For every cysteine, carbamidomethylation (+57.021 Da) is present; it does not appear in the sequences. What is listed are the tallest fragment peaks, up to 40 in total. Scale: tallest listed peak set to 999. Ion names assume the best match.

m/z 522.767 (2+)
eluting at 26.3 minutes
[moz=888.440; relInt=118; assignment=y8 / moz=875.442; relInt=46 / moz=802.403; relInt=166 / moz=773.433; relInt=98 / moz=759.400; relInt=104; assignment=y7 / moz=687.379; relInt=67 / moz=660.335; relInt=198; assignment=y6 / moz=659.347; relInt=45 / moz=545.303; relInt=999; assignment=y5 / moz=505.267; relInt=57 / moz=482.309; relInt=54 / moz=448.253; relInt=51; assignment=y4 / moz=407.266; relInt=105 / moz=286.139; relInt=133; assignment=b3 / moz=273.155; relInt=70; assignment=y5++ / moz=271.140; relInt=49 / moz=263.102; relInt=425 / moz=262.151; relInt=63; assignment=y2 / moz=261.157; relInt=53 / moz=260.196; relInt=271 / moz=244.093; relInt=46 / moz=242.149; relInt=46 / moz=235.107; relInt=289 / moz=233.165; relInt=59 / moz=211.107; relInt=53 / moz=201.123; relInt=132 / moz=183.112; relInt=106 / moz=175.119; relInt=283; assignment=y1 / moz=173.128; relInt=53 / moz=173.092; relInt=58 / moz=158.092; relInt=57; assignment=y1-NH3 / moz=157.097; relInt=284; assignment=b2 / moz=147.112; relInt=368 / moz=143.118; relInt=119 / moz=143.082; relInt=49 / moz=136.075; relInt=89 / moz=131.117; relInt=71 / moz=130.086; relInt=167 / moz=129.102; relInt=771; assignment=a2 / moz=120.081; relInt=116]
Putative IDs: {"GVEVDPSVSR": "99%"}
Theoretical neutral mass: 1043.5247 Da | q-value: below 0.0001 | Measured neutral mass: 1043.519 Da | Order taken from the database: G1-V2, S7-V8

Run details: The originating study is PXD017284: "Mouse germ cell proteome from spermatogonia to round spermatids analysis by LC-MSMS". Taxonomy: Mus musculus. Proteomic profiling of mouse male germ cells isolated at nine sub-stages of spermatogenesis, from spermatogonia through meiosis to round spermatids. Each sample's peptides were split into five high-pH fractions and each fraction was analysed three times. Digestion: trypsin. Spectra were recorded on Q Exactive HF using HCD fragmentation.